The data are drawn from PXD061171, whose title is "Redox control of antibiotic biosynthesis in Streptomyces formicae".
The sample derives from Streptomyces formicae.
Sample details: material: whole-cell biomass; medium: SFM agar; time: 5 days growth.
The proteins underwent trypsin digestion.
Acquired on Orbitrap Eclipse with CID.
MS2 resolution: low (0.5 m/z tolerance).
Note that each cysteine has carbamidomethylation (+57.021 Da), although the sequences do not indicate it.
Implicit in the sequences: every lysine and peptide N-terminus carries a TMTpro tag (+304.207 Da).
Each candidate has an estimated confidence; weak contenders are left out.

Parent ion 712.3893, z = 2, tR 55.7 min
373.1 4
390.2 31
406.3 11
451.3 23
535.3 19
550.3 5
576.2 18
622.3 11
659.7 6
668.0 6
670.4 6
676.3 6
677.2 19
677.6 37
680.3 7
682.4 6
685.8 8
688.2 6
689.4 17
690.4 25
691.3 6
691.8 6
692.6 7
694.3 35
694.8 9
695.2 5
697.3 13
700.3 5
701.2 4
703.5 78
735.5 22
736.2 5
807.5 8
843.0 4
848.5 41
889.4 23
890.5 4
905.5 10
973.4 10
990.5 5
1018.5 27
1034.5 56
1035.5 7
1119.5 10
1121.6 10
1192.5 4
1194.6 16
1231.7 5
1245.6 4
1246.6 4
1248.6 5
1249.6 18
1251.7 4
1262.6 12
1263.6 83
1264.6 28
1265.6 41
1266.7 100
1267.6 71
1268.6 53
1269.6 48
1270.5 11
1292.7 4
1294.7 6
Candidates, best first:
1) TESLLGESQR (99%)
Modified residues: only the fixed ones
Theoretical neutral mass: 1422.7639 Da
Precursor mass error: +0.1 ppm
Intensity explained: 34%
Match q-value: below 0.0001
Protein's organism: Streptomyces formicae
Precursor neutral mass: 1422.764 Da
Explained peaks: y3-NH3 373.1; y3 390.2; b1 406.3; b2 535.3; y5 576.2; b3 622.3; y6 689.4; p-H2O++ 703.5; b4 735.5; b5 848.5; y8 889.4; y8 isotope 890.5; b6 905.5; y9 1018.5; b7 1034.5; b7 isotope 1035.5; b8 1121.6; b9-H2O 1231.7; b9 1249.6